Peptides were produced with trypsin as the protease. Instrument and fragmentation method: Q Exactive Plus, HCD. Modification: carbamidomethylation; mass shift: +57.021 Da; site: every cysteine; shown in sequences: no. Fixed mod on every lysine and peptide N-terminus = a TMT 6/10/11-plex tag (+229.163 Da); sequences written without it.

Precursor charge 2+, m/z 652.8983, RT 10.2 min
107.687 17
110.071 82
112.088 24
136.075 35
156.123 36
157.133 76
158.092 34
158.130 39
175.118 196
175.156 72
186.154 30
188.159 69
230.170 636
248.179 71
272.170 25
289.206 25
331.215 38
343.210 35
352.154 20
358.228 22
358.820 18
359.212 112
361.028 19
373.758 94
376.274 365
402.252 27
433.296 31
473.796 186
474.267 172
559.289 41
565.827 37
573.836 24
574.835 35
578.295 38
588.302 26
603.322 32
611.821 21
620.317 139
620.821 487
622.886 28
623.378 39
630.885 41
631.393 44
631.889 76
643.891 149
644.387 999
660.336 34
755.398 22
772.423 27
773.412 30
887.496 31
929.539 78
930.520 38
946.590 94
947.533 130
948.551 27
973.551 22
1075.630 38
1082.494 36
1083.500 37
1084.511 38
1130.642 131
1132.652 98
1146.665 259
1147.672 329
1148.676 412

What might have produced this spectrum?
EAETLRK (very likely)

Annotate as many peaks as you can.
- 644.387: precursor-NH3(2+)
- 230.170: cleaved tag
- 376.274: y1
- 473.796: y6(2+)
- 643.891: precursor-H2O(2+)
- 359.212: b1
- 946.590: y6
- 373.758: y4(2+)
- 559.289: b3
- 331.215: a1
- 660.336: b4
- 773.412: b5
- 402.252: a2
- 112.088: immonium R-NH3

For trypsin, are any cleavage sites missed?
1 missed, following R6.